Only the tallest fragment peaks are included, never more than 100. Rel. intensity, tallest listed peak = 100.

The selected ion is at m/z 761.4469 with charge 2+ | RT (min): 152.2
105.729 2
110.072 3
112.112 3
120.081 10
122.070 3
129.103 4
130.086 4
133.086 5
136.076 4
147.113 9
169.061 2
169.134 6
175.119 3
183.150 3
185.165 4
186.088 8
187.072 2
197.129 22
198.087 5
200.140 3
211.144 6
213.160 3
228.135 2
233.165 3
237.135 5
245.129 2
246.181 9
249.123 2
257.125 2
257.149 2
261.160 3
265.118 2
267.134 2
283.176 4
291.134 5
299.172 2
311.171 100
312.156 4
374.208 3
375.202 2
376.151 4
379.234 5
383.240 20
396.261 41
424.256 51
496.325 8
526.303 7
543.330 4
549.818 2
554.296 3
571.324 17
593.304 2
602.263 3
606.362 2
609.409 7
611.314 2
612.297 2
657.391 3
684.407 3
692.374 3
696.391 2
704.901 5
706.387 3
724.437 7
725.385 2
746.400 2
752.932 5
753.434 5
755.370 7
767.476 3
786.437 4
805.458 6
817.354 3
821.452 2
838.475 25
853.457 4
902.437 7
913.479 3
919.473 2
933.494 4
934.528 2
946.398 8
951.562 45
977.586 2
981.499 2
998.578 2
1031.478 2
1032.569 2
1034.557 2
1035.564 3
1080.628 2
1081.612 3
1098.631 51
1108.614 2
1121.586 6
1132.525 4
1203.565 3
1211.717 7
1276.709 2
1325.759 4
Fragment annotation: y1 +K 147.113; y2 +V 246.181; y3 +H 383.240; y4 +L 496.325; y5 +L 609.409; y6 +D 724.437; y7 +N 838.475; y8 +L 951.562; y9 +F 1098.631; y9(2+) 549.818; y10 +L 1211.717; y10(2+) 606.362; y11 +N 1325.759; b2 +[+26.0157]-LG 197.129; b3 +N 311.171; b4 +L 424.256; b5 +F 571.324; b6 +L 684.407; b8 +ND 913.479; b11 +LLH 1276.709; y1-H2O 129.103; y1-NH3 130.086; y7-NH3 821.452; y8-NH3 934.528; y9-H2O 1080.628; y9-NH3 1081.612; b5-NH3 554.296; a1 112.112; a2 169.134; a3 283.176; a4 396.261; a5 543.330; precursor-NH3(2+) 752.932; internal NL-CO 200.140; internal NL 228.135; internal LF-CO 233.165; internal HV 237.135; internal LF 261.160; internal NLF 375.202; imm H 110.072; imm F 120.081; precursor-NH3(2+) M+1 753.434
First choice: [+26.0157]-LGNLFLNDLLHVK
Certainty: 0.80
Measured neutral mass: 1520.879 Da

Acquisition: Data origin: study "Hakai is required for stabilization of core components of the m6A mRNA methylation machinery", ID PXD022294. The material is from Drosophila melanogaster. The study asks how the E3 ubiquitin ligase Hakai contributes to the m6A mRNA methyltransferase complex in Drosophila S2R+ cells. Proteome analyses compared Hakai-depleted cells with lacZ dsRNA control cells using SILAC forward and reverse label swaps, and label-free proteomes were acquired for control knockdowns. Recorded for this sample: strain: S2R+; material: cells; silac mix: Hakai knockdown (heavy) vs lacZ control knockdown (light), forward. Digestion of the proteins employed trypsin. The peptide ions were fragmented by HCD; the mass spectrometer was Q Exactive Plus.